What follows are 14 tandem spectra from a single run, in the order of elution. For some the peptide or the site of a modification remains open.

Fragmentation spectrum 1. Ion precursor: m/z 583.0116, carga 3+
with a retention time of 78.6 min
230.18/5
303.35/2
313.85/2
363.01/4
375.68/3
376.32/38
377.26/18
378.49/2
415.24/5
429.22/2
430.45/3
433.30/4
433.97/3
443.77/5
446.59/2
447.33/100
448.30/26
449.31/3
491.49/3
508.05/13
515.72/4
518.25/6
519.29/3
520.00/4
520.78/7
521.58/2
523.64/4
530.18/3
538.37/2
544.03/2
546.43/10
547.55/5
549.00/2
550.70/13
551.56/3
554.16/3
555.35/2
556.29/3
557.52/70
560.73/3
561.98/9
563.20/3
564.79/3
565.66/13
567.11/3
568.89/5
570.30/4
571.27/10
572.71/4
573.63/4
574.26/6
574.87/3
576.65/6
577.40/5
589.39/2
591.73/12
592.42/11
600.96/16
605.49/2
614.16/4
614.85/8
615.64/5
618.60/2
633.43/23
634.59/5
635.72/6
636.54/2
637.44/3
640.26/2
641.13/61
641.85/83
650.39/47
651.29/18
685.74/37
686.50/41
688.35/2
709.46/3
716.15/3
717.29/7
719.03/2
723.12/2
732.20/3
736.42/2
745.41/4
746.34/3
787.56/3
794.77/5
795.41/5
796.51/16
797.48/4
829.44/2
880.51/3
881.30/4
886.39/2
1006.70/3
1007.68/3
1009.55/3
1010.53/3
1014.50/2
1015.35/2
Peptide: [TMT6plex]-TQEQLGQVSVAK[TMT6plex] as its M+1 isotope
Match confidence: 99%
Matched intensity: 43%; Backbone bonds with an ion: 6 of 11; Protein: Uncharacterized protein (PAPYR_341, A0ABQ8UZ97); Observed mass: 1746.013 Da (M+1 peak)
Explained peaks: 376.32 (y1), 447.33 (y2), 448.30 (y2 M+1), 508.05 (b7 2+), 546.43 (y3), 557.52 (b8 2+), 571.27 (b3-NH3 or y9-H2O 2+), 591.73 (b9-H2O 2+), 600.96 (b9 2+), 633.43 (y4), 634.59 (y4 M+1), 650.39 (b10 2+), 685.74 (b11 2+), 829.44 (b5), 1014.50 (b7)

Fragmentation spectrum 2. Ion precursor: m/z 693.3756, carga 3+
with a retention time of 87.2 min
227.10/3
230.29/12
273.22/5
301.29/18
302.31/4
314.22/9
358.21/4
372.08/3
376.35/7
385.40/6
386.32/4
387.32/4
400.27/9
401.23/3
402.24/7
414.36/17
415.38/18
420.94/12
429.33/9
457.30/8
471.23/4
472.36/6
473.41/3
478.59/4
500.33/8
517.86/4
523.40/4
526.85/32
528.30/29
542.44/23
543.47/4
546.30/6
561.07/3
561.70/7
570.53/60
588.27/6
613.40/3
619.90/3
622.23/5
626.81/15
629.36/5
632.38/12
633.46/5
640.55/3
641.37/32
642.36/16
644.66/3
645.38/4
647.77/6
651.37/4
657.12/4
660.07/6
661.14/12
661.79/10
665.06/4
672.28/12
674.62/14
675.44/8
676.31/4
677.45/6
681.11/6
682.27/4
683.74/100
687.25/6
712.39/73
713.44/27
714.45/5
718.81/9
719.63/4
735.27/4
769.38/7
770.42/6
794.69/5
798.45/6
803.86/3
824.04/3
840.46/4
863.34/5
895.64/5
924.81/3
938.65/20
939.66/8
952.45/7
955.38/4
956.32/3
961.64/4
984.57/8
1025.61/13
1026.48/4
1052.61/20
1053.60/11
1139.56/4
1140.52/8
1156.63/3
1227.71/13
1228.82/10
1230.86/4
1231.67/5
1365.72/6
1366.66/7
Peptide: [TMT6plex]-GALAVAPESPDAHC[Carbamidomethyl]ALIR as its M+1 isotope
Match confidence: 99%
Matched intensity: 51%; Backbone bonds with an ion: 12 of 17; Protein: N-terminal acetyltransferase A complex auxiliary subunit NAA15 (PAPYR_9584, A0ABQ8UAQ7); Observed mass: 2077.105 Da (M+1 peak)
Explained peaks: 358.21 (b2), 420.94 (y7 2+), 471.23 (b3), 472.36 (y4), 526.85 (y9 2+), 542.44 (b4), 543.47 (b4 M+1), 570.53 (y10 2+), 632.38 (y5), 633.46 (y5 M+1), 641.37 (b5), 642.36 (b5 M+1), 683.74 (y12 2+), 712.39 (b6), 713.44 (b6 M+1), 718.81 (y13 2+), 769.38 (y6), 840.46 (y7), 938.65 (b8), 939.66 (b8 M+1), 955.38 (y8), 1025.61 (b9), 1026.48 (b9 M+1), 1052.61 (y9), 1053.60 (y9 M+1), 1139.56 (y10), 1365.72 (y12)

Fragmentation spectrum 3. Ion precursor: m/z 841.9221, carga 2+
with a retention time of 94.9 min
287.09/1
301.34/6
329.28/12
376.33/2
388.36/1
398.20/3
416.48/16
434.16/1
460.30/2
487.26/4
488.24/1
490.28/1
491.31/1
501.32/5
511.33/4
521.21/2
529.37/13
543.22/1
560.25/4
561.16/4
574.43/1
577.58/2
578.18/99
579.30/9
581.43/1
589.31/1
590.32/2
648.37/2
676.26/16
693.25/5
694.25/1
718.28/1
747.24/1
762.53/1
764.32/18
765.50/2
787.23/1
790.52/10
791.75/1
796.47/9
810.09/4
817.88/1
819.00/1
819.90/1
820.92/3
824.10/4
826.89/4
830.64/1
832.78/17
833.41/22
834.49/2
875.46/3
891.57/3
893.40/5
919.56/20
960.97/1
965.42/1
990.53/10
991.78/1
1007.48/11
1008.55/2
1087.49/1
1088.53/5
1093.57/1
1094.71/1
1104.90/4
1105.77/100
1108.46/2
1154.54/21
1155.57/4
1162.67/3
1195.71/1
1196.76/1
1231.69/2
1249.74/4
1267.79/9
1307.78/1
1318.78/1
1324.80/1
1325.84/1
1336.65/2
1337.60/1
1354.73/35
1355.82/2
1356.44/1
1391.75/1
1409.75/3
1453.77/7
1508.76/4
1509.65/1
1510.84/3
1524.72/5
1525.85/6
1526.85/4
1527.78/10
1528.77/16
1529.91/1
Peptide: [TMT6plex]-VSIFNEADGSC[Carbamidomethyl]VR
Match confidence: 99%
Matched intensity: 75%; Backbone bonds with an ion: 11 of 12; Protein: 60S ribosomal protein L4-B (PAPYR_3199, A0ABQ8UQ40); Observed mass: 1681.830 Da
Explained peaks: 301.34 (a1), 329.28 (b1), 398.20 (b2-H2O), 416.48 (b2), 501.32 (a3), 511.33 (b3-H2O), 529.37 (b3), 560.25 (y5-H2O), 561.16 (y5-NH3), 578.18 (y5), 579.30 (y5 M+1), 648.37 (a4), 676.26 (b4 or y6-NH3), 693.25 (y6), 694.25 (y6 M+1), 764.32 (y7), 765.50 (y7 M+1), 790.52 (b5), 832.78 (precursor-H2O 2+), 875.46 (y8-H2O), 891.57 (a6), 893.40 (y8), 919.56 (b6), 990.53 (b7), 1007.48 (y9), 1008.55 (y9 M+1), 1088.53 (b8-NH3), 1105.77 (b8), 1154.54 (y10), 1155.57 (y10 M+1), 1162.67 (b9), 1267.79 (y11), 1336.65 (y12-H2O), 1354.73 (y12), 1355.82 (y12 M+1), 1409.75 (b11), 1508.76 (b12), 1509.65 (b12 M+1)

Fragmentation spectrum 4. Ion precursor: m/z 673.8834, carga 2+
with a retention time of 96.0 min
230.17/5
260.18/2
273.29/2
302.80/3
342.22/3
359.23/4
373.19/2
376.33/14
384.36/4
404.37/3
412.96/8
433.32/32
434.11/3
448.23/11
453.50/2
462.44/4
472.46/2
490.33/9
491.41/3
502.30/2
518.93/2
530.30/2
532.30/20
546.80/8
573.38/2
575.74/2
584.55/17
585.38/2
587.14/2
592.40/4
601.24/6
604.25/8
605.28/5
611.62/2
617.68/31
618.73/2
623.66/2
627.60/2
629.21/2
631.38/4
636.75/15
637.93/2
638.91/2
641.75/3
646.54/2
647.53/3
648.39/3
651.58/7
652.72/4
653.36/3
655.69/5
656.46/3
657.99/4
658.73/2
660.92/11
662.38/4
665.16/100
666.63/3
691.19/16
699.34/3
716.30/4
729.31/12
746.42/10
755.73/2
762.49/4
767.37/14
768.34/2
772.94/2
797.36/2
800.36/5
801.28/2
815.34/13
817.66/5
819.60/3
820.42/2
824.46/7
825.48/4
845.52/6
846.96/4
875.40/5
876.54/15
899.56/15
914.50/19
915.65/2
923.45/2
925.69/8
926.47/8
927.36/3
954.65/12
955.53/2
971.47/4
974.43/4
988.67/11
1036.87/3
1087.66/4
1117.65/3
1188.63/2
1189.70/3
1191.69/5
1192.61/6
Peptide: MQIEVDVVGK[TMT6plex]
Match confidence: 99%
Matched intensity: 37%; Backbone bonds with an ion: 8 of 9; Protein: YgeY family selenium metabolism-linked hydrolase (PAPYR_7431, A0ABQ8UGZ3); Observed mass: 1345.752 Da
Explained peaks: 260.18 (b2), 359.23 (y1-NH3), 373.19 (b3), 376.33 (y1), 433.32 (y2), 502.30 (b4), 532.30 (y3), 601.24 (b5), 631.38 (y4), 665.16 (precursor-H2O 2+), 699.34 (b6-NH3), 716.30 (b6), 746.42 (y5), 797.36 (b7-H2O), 815.34 (b7), 845.52 (y6), 914.50 (b8), 915.65 (b8 M+1), 971.47 (b9), 1087.66 (y8)

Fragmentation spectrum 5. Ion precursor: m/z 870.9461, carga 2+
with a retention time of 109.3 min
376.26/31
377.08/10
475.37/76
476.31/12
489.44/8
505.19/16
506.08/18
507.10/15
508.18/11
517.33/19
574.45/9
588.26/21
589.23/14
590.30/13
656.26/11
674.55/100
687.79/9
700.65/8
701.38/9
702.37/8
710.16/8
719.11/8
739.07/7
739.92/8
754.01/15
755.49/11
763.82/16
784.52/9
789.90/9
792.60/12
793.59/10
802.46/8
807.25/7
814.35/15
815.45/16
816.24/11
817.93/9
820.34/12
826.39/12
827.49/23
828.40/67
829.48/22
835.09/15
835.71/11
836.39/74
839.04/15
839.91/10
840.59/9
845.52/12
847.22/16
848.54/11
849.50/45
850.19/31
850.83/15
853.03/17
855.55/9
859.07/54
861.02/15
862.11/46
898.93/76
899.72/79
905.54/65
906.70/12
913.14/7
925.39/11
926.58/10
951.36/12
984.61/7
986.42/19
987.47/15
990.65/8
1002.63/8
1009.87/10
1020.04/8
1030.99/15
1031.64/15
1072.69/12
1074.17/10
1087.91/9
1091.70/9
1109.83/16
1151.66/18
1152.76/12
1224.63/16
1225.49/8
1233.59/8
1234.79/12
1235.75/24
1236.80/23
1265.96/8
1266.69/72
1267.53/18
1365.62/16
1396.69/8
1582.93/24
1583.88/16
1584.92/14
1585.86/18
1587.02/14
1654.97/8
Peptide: [TMT6plex]-TGEGFDWEN[Deamidated]VK[TMT6plex]
Match confidence: 99%
Matched intensity: 28%; Backbone bonds with an ion: 6 of 10; Protein: S-adenosylmethionine synthase (PAPYR_3833, A0ABQ8UNS9); Observed mass: 1739.878 Da
Explained peaks: 376.26 (y1), 377.08 (y1 M+1), 475.37 (y2), 476.31 (y2 M+1), 489.44 (a3), 517.33 (b3), 574.45 (b4), 701.38 (y4-H2O), 836.39 (b6), 862.11 (precursor-H2O 2+), 905.54 (y5), 906.70 (y5 M+1), 1002.63 (y6-H2O), 1151.66 (b8), 1152.76 (b8 M+1), 1224.63 (y8), 1225.49 (y8 M+1), 1266.69 (b9), 1267.53 (b9 M+1), 1365.62 (b10)

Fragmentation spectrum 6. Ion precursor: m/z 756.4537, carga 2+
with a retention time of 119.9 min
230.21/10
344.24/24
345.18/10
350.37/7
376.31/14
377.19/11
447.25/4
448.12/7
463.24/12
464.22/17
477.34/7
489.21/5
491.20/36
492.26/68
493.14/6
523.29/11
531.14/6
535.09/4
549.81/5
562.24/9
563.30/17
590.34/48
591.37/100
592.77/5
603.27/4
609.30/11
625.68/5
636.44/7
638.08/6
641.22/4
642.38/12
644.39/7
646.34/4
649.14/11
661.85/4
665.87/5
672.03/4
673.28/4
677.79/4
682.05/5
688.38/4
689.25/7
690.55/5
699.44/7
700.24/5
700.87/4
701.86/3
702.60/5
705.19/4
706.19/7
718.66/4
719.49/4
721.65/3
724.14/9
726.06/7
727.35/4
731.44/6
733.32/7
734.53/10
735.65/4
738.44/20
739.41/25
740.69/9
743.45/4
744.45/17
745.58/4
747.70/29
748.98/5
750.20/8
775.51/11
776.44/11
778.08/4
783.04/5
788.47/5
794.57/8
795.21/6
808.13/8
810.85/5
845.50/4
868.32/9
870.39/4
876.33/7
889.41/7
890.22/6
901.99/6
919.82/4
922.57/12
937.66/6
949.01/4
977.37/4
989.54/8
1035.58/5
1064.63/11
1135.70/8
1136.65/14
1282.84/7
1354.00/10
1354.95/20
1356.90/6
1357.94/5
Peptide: [TMT6plex]-FASNINLFK[TMT6plex]
Match confidence: 90%
Matched intensity: 14%; Backbone bonds with an ion: 5 of 8; Protein: Eukaryotic translation initiation factor 4G (PAPYR_1561, A0ABQ8URW8); Observed mass: 1510.893 Da
Explained peaks: 376.31 (y1), 377.19 (b1), 523.29 (y2), 636.44 (y3), 744.45 (b5-H2O), 745.58 (b5-H2O M+1), 747.70 (precursor-H2O 2+), 845.50 (y5-H2O), 989.54 (b7), 1064.63 (y7), 1135.70 (y8), 1136.65 (b8)

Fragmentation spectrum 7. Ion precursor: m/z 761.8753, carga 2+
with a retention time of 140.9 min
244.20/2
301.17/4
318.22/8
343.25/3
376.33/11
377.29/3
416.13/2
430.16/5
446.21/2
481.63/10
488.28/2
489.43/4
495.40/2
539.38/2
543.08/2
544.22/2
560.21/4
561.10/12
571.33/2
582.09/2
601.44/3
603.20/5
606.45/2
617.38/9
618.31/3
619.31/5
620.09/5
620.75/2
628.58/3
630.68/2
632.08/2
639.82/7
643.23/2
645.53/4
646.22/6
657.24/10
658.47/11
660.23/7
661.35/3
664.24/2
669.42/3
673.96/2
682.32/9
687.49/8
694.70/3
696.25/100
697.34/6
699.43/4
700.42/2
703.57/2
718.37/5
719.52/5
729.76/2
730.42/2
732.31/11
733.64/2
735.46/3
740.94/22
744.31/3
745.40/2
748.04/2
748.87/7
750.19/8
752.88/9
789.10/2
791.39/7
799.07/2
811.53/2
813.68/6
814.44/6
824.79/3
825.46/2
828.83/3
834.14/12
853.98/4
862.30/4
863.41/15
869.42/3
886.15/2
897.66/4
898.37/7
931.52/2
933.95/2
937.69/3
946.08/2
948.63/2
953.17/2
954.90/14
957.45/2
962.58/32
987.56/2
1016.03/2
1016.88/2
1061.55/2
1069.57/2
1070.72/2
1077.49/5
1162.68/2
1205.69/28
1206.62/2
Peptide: [TMT6plex]-NTDTAMVDQWL
Match confidence: 99%
Matched intensity: 25%; Backbone bonds with an ion: 7 of 10; Protein: Aminoacyl tRNA synthase complex-interacting multifunctional protein 1 (PAPYR_3929, A0ABQ8UN33); Observed mass: 1521.736 Da
Explained peaks: 318.22 (y2), 560.21 (b3), 561.10 (y4), 660.23 (y5), 732.31 (b5), 752.88 (precursor-H2O 2+), 791.39 (y6), 862.30 (y7), 863.41 (b6), 962.58 (b7), 1061.55 (y9-NH3), 1077.49 (b8), 1205.69 (b9), 1206.62 (b9 M+1)

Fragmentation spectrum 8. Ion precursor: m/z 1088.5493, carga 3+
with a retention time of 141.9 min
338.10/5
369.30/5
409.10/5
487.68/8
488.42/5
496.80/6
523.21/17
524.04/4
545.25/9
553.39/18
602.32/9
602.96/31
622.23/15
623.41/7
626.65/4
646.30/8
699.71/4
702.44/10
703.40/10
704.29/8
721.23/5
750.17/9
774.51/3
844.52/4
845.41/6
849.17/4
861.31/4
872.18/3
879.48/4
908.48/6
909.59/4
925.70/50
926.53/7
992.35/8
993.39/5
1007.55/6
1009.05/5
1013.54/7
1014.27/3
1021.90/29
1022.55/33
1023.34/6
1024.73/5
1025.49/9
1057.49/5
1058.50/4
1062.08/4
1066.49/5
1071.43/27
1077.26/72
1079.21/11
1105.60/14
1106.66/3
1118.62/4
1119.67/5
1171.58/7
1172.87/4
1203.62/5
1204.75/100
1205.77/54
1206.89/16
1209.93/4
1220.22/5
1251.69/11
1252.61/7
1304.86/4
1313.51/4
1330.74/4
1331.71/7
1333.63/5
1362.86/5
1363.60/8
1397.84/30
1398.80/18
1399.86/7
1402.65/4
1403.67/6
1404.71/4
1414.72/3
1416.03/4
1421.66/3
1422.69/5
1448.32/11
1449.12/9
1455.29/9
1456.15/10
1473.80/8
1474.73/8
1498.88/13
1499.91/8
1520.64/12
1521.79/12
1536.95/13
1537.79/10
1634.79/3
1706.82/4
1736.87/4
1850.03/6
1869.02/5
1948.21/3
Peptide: [TMT6plex]-SESSATSLLVPM[Oxidation]TSQTPEFDTSVVNAYR as its M+1 isotope
Match confidence: 90%
Matched intensity: 37%; Backbone bonds with an ion: 11 of 27; Protein: DUF7886 domain-containing protein (PAPYR_1788, A0ABQ8URA0); Observed mass: 3262.626 Da (M+1 peak)
Explained peaks: 338.10 (y2), 409.10 (y3), 523.21 (y4), 524.04 (y4 M+1), 553.39 (b9 2+), 602.32 (b4-H2O), 602.96 (b10 2+), 622.23 (y5), 623.41 (y5 M+1), 750.17 (y13 2+), 879.48 (b7), 1007.55 (y9-NH3), 1105.60 (b9), 1106.66 (b9 M+1), 1171.58 (y10), 1204.75 (b10), 1205.77 (b10 M+1), 1397.84 (y12), 1398.80 (y12 M+1), 1473.80 (y27 2+), 1498.88 (y13), 1499.91 (y13 M+1)

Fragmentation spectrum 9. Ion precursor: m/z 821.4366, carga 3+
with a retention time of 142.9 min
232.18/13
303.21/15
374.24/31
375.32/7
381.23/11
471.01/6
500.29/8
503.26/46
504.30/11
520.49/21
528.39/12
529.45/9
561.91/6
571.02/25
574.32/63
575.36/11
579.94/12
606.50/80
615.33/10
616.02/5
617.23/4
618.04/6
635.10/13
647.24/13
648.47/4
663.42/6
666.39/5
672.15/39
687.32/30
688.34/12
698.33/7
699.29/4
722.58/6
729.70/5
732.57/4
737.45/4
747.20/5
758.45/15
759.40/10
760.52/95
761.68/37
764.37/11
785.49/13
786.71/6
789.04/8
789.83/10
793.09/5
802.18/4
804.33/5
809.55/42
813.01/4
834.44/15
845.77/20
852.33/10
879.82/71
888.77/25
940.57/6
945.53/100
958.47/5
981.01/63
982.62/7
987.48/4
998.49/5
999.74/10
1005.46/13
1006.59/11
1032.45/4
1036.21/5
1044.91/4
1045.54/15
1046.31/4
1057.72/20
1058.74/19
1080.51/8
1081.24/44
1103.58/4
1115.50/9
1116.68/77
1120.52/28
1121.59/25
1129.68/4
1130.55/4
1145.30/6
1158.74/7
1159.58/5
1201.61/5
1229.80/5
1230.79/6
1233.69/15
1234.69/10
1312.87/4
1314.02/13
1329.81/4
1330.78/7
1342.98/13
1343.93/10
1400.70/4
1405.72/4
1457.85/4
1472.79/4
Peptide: [TMT6plex]-NVGFIPTVTAIDC[Carbamidomethyl]SAIAEAAGR
Match confidence: 99%
Matched intensity: 52%; Backbone bonds with an ion: 16 of 21; Protein: Ubiquitinconjugating enzyme subfamily protein (PAPYR_6789, A0ABQ8UK41); Observed mass: 2461.288 Da
Explained peaks: 232.18 (y2), 303.21 (y3), 374.24 (y4), 375.32 (y4 M+1), 500.29 (b3), 503.26 (y5), 504.30 (y5 M+1), 574.32 (y6), 575.36 (y6 M+1), 579.94 (b9 2+), 672.15 (b11 2+), 687.32 (y7), 688.34 (y7 M+1), 758.45 (y8), 759.40 (y8 M+1), 760.52 (b5), 761.68 (b5 M+1), 809.55 (b13 2+), 879.82 (b15-H2O 2+), 888.77 (b15 2+), 940.57 (b7-H2O), 958.47 (b7), 981.01 (b17 2+), 987.48 (y10-H2O), 1005.46 (y10), 1036.21 (b18-H2O 2+), 1045.54 (b18 2+), 1057.72 (b8), 1080.51 (b19 2+), 1120.52 (y11), 1121.59 (y11 M+1), 1158.74 (b9), 1159.58 (b9 M+1), 1229.80 (b10), 1233.69 (y12), 1234.69 (y12 M+1), 1405.72 (y14), 1457.85 (b12)

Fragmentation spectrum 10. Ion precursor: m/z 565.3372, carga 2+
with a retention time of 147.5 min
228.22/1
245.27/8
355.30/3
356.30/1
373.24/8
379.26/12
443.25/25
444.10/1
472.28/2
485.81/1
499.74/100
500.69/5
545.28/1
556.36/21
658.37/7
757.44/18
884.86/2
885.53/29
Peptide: [TMT6plex]-DAELVQLL
Match confidence: 99%
Matched intensity: 39%; Backbone bonds with an ion: 4 of 7; Protein: NAD(P) transhydrogenase, mitochondrial (PAPYR_8461, B0F474); Observed mass: 1128.660 Da
Explained peaks: 245.27 (y2), 355.30 (y3-H2O), 373.24 (y3), 545.28 (b3), 556.36 (precursor-H2O 2+), 658.37 (b4), 757.44 (b5), 885.53 (b6)

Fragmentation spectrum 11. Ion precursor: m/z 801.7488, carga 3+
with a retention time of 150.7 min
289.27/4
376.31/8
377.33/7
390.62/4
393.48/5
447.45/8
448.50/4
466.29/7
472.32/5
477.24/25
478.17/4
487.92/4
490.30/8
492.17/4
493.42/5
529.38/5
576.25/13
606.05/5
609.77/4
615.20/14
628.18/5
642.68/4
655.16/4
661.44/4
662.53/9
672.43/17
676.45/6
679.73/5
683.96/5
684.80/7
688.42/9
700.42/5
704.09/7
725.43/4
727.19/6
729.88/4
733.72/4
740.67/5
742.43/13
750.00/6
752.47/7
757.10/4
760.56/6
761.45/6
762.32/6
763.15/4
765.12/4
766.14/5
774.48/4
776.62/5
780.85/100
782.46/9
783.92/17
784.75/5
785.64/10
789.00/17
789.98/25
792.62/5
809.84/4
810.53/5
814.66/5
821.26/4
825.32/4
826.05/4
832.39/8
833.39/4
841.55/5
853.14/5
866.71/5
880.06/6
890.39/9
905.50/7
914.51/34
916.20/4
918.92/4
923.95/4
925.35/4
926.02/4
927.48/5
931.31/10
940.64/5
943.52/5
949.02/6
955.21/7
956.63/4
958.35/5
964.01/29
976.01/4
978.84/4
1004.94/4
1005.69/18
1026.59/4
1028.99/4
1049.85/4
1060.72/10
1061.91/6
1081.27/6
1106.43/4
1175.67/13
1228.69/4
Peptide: [TMT6plex]-YVGPWVQ[Deamidated]DPLQQWVSTNR
Match confidence: 98%
Matched intensity: 27%; Backbone bonds with an ion: 9 of 17; Protein: Thioredoxin domain-containing protein (PAPYR_6745, A0ABQ8UJ37); Observed mass: 2402.225 Da
Explained peaks: 477.24 (y4), 478.17 (y4 M+1), 492.17 (b2), 576.25 (y5), 615.20 (y10 2+), 672.43 (y11 2+), 762.32 (y6), 763.15 (y6 M+1), 832.39 (b5), 833.39 (b5 M+1), 890.39 (y7), 914.51 (b13 2+), 931.31 (b6), 964.01 (b14 2+), 1060.72 (b7), 1061.91 (b7 M+1), 1175.67 (b8), 1228.69 (y10)

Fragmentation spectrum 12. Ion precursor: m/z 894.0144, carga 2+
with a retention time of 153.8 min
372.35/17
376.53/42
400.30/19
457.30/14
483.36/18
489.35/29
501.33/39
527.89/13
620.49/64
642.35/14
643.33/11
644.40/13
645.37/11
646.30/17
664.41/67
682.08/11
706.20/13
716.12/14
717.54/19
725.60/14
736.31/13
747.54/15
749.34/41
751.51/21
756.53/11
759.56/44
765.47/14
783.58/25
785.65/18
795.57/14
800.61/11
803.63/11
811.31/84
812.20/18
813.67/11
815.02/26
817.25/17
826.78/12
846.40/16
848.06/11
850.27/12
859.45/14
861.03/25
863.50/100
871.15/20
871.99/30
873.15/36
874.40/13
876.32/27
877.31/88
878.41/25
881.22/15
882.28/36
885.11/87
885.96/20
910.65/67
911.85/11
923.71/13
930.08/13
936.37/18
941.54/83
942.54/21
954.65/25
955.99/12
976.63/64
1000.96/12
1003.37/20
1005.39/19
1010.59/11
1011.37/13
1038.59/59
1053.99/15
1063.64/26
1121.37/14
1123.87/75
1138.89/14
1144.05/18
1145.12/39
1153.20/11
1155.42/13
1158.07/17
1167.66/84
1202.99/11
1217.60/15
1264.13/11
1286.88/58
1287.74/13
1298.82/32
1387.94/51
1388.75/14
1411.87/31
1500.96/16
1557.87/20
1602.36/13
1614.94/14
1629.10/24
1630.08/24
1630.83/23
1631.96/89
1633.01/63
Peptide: [TMT6plex]-GLTYFVQEMLK[TMT6plex]
Match confidence: 99%
Matched intensity: 45%; Backbone bonds with an ion: 10 of 10; Observed mass: 1786.014 Da
Explained peaks: 372.35 (a2), 376.53 (y1), 400.30 (b2), 483.36 (b3-H2O), 489.35 (y2), 501.33 (b3), 620.49 (y3), 646.30 (b4-H2O), 664.41 (b4), 749.34 (y4), 811.31 (b5), 812.20 (b5 M+1), 877.31 (y5), 878.41 (y5 M+1), 885.11 (precursor-H2O 2+), 910.65 (b6), 911.85 (b6 M+1), 976.63 (y6), 1038.59 (b7), 1123.87 (y7), 1167.66 (b8), 1286.88 (y8), 1287.74 (y8 M+1), 1298.82 (b9), 1387.94 (y9), 1388.75 (y9 M+1), 1411.87 (b10), 1500.96 (y10)

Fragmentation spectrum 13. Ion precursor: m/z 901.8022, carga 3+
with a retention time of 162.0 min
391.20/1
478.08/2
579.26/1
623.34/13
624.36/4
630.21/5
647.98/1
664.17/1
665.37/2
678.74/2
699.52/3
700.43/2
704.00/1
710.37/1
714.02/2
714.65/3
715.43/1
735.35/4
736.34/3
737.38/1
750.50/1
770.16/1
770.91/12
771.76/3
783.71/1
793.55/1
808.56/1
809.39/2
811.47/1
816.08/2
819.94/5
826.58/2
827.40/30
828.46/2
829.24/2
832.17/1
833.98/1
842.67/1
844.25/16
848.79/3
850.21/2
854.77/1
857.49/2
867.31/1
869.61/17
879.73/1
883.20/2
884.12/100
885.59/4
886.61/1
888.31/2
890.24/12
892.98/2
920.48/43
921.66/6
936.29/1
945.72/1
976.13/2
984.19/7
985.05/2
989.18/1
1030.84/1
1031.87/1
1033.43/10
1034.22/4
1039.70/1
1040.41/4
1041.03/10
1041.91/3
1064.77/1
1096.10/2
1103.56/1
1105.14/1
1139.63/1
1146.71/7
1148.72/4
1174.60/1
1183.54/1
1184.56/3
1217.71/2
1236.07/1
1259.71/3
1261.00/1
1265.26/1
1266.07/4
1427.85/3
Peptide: [TMT6plex]-AFTDPASGPDAPLALLPIM[Oxidation]TSSER as its M+1 isotope
Match confidence: 80%
Alternatives: something else, 20%
Observed mass: 2702.385 Da (M+1 peak)
Explained peaks: 478.08 (y4), 735.35 (b13 2+), 770.91 (b14 2+), 827.40 (b15 2+), 884.12 (b16 2+), 1259.71 (b11)

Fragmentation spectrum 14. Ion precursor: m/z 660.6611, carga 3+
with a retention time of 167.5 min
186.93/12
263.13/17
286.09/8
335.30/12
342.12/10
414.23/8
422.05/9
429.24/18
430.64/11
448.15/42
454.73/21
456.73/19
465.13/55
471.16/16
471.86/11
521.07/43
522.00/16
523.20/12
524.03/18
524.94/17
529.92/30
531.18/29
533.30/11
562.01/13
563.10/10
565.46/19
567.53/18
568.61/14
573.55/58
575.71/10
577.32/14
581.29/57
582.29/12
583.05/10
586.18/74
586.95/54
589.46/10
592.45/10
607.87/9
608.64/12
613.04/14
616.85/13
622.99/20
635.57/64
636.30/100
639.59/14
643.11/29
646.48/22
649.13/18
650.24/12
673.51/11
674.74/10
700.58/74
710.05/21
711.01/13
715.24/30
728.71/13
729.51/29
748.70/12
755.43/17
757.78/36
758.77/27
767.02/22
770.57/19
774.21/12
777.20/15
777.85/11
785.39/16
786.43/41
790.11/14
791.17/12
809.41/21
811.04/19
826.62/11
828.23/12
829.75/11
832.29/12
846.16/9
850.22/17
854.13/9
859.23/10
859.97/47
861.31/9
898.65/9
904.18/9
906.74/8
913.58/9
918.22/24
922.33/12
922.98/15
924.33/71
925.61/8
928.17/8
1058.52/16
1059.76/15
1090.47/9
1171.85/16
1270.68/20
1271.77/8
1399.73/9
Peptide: [TMT6plex]-EVDAALTEIVEGGGFED
Match confidence: 90%
Matched intensity: 32%; Backbone bonds with an ion: 9 of 16; Protein: Proteasome subunit alpha type-6-B (PAPYR_4888, A0ABQ8UIP3); Observed mass: 1978.961 Da
Explained peaks: 263.13 (y2), 521.07 (b8-H2O 2+), 524.03 (y5), 529.92 (b8 2+), 581.29 (y6), 582.29 (y6 M+1), 586.18 (b9 2+), 636.30 (b10 2+), 700.58 (b11 2+), 710.05 (y7), 715.24 (b5), 757.78 (b13 2+), 809.41 (y8), 922.33 (y9), 924.33 (b16 2+), 1058.52 (b8), 1270.68 (b10), 1271.77 (b10 M+1), 1399.73 (b11)

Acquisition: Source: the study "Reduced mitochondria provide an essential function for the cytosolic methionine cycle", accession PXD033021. Sample: Paratrimastix pyriformis. Protease used: trypsin. MS2 spectra: CID, acquired on Orbitrap Fusion. MS2 resolution: low (0.5 m/z tolerance).